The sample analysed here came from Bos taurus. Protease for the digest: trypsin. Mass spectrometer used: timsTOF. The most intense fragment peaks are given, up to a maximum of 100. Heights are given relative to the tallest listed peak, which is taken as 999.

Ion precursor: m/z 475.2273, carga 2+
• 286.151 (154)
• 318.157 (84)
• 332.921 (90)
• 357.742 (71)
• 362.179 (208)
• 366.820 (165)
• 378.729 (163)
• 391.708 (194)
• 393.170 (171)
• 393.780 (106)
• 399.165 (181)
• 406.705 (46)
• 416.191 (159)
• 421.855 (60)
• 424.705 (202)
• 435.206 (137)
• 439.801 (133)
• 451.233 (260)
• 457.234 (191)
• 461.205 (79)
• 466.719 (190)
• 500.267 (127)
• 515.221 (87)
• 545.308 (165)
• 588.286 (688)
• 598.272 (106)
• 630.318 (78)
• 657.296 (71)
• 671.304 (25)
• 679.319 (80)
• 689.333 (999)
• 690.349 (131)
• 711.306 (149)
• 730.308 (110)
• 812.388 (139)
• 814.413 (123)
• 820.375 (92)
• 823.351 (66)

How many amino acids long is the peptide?
7 amino acid residues.

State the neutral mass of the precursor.
The m/z less the proton mass (1.00728), all multiplied by 2, is 948.440 Da.

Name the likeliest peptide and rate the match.
M[Oxidation]ITHFER
Assignment confidence: 0.85

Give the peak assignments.
689.333 -> y5+; 588.286 -> y4+; 451.233 -> y3+; 362.179 -> b3+; 466.719 -> precursor-NH3++; 286.151 -> y2-H2O+; 515.221 -> internal THFE

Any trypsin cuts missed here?
There are none.

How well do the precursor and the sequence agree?
Error in ppm: -9.1 (calculated m/z 475.2316).

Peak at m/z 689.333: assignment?
m/z: 689.333 | Ion: y5+ | Description: the last 5 residues (THFER), charge 1+

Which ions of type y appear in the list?
y3, y4 and y5.